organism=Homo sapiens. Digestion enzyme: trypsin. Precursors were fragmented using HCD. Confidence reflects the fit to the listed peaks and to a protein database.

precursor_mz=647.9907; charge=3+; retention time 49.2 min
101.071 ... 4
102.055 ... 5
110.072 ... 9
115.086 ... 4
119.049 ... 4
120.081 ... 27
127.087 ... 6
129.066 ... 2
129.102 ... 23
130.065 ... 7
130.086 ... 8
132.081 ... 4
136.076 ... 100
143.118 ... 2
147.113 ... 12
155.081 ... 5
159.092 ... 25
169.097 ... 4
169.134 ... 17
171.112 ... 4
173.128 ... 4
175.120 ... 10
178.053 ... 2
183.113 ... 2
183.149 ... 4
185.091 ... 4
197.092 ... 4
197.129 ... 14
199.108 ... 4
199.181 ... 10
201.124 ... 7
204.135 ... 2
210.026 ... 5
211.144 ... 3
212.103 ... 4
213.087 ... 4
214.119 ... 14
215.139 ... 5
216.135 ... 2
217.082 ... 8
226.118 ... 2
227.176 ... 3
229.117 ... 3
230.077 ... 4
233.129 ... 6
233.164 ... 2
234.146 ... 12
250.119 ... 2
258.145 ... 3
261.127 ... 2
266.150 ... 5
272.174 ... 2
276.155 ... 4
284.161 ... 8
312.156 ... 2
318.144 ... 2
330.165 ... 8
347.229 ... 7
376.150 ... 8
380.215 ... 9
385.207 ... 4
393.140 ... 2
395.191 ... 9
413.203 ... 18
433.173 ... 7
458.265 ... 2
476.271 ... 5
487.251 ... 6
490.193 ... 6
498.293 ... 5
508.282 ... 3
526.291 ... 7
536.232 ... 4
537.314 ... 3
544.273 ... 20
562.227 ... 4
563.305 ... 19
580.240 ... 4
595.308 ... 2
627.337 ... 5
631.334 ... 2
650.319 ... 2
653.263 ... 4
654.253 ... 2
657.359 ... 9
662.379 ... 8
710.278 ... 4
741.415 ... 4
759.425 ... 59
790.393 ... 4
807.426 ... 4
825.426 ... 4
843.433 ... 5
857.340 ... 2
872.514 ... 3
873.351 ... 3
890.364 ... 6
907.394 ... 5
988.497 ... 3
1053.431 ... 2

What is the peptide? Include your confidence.
VNFGPYDNYIPVSELSK [very high, 99%]

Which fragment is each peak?
* 136.076 = Imm-Y
* 759.425 = y7
* 120.081 = Imm-F
* 129.102 = y1-H2O
* 563.305 = y5
* 413.203 = PVSE internal
* 169.134 = PV-CO internal
* 214.119 = b2
* 197.129 = PV internal
* 147.113 = y1
* 234.146 = y2
* 380.215 = y7^2+
* 217.082 = SE internal
* 376.150 = PYD internal
* 130.086 = y1-NH3
* 330.165 = SEL internal
* 284.161 = PVS internal
* 662.379 = y6
* 433.173 = GPYD internal
* 201.124 = LS internal
* 526.291 = PVSEL internal
* 347.229 = y3
* 127.087 = GP-CO internal
* 890.364 = b8-NH3
* 490.193 = PYDN internal
* 476.271 = y4
* 102.055 = Imm-E
* 155.081 = GP internal
* 907.394 = b8
* 266.150 = PVS-H2O internal
* 230.077 = DN internal
* 173.128 = LS-CO internal
* 183.149 = IP-CO internal
* 197.092 = b2-NH3
* 741.415 = y7-H2O
* 211.144 = IP internal
* 872.514 = y8
* 216.135 = y2-H2O
* 458.265 = y4-H2O
* 1053.431 = b9-NH3
* 318.144 = GPY internal
* 183.113 = LS-H2O internal
* 393.140 = YDN internal
* 312.156 = SEL-H2O internal

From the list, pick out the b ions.
b2 and b8.